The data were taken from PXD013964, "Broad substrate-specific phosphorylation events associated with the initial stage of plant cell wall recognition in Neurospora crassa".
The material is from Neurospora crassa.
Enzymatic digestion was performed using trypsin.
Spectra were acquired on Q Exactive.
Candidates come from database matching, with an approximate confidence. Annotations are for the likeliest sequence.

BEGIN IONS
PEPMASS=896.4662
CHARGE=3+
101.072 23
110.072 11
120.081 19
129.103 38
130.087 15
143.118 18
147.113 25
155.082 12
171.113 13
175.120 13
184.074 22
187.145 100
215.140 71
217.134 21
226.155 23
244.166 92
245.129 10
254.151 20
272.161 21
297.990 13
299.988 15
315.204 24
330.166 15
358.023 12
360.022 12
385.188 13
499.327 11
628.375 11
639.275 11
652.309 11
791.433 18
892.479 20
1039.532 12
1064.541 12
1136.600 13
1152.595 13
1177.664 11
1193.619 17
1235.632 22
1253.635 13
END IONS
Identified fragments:
mz,ion
147.113,y1 +K
244.166,y2 +P
315.204,y3 +A
499.327,y5 +AL
628.375,y6 +E
791.433,y7 +Y
892.479,y8 +T
1039.532,y9 +F
1136.600,y10 +P
1193.619,y11 +G
215.140,b2 +TL
1152.595,b11
1253.635,b12 +T
129.103,y1-H2O
130.087,y1-NH3
226.155,y2-H2O
1235.632,b12-H2O
187.145,a2
143.118,int(IG-CO)
155.082,int(GP)
171.113,int(IG)
217.134,int(PF-CO)
245.129,int(PF)
254.151,int(IGT-H2O)
272.161,int(IGT)
330.166,int(LDT)
101.072,imm. Q
110.072,imm. H
120.081,imm. F
Top hit: TLVSIGTHDLDTIQGPFTYEALAPK
Confidence: 0.99
Chemical formula: C122H191N29O39; Monoisotopic mass: 2686.3854 Da; Backbone bonds with an ion: 13 of 24; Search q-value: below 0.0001; Organism: Neurospora crassa; Neutral mass: 2686.377 Da; Residues whose order the peaks leave open: T1-L2, V3-D11, I13-Q14, A21-L22